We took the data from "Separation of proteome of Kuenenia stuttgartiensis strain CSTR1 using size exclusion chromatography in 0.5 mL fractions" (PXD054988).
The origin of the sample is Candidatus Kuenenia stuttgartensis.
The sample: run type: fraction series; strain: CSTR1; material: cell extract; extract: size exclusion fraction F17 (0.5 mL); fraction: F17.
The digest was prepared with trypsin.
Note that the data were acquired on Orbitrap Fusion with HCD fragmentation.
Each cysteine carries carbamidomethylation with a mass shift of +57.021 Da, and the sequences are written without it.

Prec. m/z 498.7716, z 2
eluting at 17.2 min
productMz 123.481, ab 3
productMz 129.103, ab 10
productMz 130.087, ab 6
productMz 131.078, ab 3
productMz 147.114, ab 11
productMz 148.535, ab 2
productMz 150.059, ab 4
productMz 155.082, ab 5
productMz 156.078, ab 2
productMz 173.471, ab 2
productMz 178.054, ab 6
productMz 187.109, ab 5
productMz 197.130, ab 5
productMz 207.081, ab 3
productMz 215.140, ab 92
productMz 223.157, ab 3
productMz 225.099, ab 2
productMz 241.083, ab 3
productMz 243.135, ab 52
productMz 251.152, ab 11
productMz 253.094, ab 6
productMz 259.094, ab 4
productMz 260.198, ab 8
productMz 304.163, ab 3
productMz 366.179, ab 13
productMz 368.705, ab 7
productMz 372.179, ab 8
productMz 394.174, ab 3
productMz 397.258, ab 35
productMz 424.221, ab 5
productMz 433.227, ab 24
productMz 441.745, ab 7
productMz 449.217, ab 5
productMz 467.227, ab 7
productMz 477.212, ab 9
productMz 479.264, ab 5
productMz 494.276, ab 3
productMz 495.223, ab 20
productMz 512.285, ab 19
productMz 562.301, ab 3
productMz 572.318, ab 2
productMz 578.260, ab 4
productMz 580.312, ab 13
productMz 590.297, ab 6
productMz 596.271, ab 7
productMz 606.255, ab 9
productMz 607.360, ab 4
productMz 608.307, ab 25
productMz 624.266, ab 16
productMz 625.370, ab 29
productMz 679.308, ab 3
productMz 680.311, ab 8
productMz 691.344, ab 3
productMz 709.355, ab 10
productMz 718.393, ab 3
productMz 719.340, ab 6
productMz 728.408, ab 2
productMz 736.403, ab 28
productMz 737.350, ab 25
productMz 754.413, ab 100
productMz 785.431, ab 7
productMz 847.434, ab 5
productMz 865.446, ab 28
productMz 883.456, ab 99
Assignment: IEELDHLK [very strong]
Calculated monoisotopic mass: 995.5288 Da
Precursor error: -0.1 ppm
Intensity explained: 78%
Bonds covered: 7 of 7
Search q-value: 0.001
Source protein: Ribose-phosphate pyrophosphokinase (PrsA, Q1Q7H2)
Protein positions: 7-14
Protein's organism: Kuenenia stuttgartiensis
Ion assignments:
  129.103 y(1)-H2O+
  130.087 y(1)-NH3+
  147.114 y(1)+
  215.140 a(2)+
  223.157 int. HL-CO
  225.099 int. DH-CO
  241.083 int. EE-H2O
  243.135 b(2)+
  251.152 int. HL
  253.094 int. DH
  259.094 int. EE
  260.198 y(2)+
  366.179 int. LDH
  368.705 y(6)-H2O++
  372.179 b(3)+
  397.258 y(3)+
  433.227 y(7)-H2O++
  479.264 int. LDHL
  494.276 y(4)-H2O+
  495.223 int. ELDH
  512.285 y(4)+
  607.360 y(5)-H2O+
  625.370 y(5)+
  709.355 a(6)+
  719.340 b(6)-H2O+
  736.403 y(6)-H2O+
  737.350 b(6)+
  754.413 y(6)+
  865.446 y(7)-H2O+
  883.456 y(7)+